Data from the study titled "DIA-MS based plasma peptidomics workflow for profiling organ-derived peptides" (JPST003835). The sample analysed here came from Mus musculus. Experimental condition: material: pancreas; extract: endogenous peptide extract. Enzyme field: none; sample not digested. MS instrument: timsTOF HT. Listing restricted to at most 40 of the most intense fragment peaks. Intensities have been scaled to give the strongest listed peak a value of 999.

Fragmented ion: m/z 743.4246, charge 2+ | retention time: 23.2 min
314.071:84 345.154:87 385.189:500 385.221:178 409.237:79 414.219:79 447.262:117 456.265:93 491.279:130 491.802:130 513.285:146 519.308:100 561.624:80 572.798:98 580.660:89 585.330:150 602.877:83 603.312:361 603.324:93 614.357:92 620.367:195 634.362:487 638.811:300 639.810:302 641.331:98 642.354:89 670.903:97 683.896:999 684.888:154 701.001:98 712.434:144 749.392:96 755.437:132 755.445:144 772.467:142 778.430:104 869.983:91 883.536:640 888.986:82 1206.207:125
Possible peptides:
1. RVETGVLKPGMVVT (prob. 99%)
Molecular formula: C65H116N18O19S; Calculated monoisotopic mass: 1484.8385 Da; Backbone bonds with an ion: 7 of 13; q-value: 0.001; Source protein: Elongation factor 1-alpha 1 (Eef1a1, P10126); Stretches of unproven order: R1-E3, T4-V6, P9-G10, M11-V12
Fragment assignments:
603.312,y6
385.221,b3
642.354,b6
755.445,b7
883.536,b8
519.308,b10^2
634.362,b12^2
683.896,b13^2
614.357,a6
385.189,int. PGMV
414.219,int. KPGM